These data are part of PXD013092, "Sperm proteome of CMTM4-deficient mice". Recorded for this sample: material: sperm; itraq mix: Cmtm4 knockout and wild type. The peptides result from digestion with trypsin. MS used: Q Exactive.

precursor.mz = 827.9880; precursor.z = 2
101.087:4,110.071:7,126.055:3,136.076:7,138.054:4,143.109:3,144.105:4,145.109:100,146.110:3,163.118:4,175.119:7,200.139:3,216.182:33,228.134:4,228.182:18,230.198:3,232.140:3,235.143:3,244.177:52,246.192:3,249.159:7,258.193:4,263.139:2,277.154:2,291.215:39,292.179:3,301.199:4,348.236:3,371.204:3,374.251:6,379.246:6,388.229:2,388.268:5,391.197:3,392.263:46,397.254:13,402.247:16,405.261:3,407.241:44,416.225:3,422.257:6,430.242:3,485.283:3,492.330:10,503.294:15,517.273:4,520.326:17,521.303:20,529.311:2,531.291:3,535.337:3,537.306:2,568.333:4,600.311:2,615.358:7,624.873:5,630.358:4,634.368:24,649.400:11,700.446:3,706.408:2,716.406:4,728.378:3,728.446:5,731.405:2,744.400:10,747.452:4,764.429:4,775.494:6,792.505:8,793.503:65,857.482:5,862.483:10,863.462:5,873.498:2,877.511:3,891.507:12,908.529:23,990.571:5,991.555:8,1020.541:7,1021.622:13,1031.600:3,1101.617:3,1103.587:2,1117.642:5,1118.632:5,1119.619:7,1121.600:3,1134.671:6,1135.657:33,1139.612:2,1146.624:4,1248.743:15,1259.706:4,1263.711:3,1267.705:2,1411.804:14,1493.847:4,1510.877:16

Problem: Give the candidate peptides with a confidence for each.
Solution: [iTRAQ4plex]-VYINLDK[iTRAQ4plex]ETK[iTRAQ4plex], 99%

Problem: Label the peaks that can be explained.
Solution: 291.22 y1 | 392.26 y2 | 521.30 y3 | 793.50 y4 | 908.53 y5 | 1021.62 y6 | 1135.66 y7 | 568.33 y7++ | 1248.74 y8 | 624.87 y8++ | 1411.80 y9 | 706.41 y9++ | 244.18 b1 | 407.24 b2 | 520.33 b3 | 634.37 b4 | 747.45 b5 | 862.48 b6 | 1134.67 b7 | 1263.71 b8 | 374.25 y2-H2O | 503.29 y3-H2O | 775.49 y4-H2O | 891.51 y5-NH3 | 1118.63 y7-NH3 | 1117.64 b7-NH3 | 216.18 a1 | 379.25 a2 | 492.33 a3 | 200.14 int(IN-CO) | 228.13 int(IN) | 249.16 int(YI-CO) | 277.15 int(YI) | 388.23 int(DK[iTRAQ4plex]) | 391.20 int(YIN) | 402.25 int(K[iTRAQ4plex]E) | 517.27 int(DK[iTRAQ4plex]E) | 615.36 int(NLDK[iTRAQ4plex]) | 630.36 int(LDK[iTRAQ4plex]E) | 136.08 imm(Y) | 145.11 whole tag

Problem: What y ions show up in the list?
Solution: y1, y2, y3, y4, y5, y6, y7, y8 and y9.

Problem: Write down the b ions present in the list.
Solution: b1, b2, b3, b4, b5, b6, b7 and b8.

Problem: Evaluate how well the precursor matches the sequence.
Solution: We calculate m/z 827.9906, so the error is -3.2 ppm.

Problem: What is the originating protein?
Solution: NADH dehydrogenase [ubiquinone] iron-sulfur protein 6, mitochondrial (Ndufs6, P52503), residues 91 to 100.